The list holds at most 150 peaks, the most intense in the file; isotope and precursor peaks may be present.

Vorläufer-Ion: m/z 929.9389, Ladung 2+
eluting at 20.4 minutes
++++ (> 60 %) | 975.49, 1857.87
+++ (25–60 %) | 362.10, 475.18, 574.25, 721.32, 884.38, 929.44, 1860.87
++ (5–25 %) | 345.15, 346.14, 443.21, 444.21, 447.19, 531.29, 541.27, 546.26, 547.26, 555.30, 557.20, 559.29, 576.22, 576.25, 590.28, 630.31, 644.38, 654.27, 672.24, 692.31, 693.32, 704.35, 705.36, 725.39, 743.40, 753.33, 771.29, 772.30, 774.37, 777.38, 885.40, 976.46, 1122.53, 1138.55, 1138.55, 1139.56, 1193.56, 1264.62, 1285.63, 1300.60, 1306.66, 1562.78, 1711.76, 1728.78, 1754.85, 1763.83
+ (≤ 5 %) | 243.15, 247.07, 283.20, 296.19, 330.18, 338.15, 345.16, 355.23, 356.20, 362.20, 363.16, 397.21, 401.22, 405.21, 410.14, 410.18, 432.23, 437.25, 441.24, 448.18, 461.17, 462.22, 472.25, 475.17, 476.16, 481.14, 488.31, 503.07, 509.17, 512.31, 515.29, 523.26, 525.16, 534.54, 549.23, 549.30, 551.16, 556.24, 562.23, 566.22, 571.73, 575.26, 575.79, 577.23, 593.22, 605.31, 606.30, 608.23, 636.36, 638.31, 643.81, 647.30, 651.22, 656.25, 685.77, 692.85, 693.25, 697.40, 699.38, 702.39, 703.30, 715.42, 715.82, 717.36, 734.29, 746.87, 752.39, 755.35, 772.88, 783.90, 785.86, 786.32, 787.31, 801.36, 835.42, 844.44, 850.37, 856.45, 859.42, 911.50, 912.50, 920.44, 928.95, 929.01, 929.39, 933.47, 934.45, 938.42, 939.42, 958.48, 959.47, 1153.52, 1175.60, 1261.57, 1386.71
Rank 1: NPYAKTTGSMSNKSNMK [very low]
Interpreted peaks: {"721.32": "y6", "1285.63": "y12", "574.25": "b5", "920.44": "b9", "1138.55": "b11", "590.28": "y5-NH3", "704.35": "y6-NH3", "557.20": "b5-NH3", "725.39": "b14-H2O++", "546.26": "a5", "647.30": "a6", "575.26": "b5 isotope", "1139.56": "b11 isotope"}

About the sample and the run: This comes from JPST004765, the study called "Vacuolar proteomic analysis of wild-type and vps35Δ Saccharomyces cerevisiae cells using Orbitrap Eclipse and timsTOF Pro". Origin (species): Saccharomyces cerevisiae. The sample: strain: BY4741; material: isolated vacuoles; genotype: vps35 deletion; time: stationary phase. The peptides result from digestion with trypsin. Fragments were measured at unit resolution, so match them within 0.5 m/z.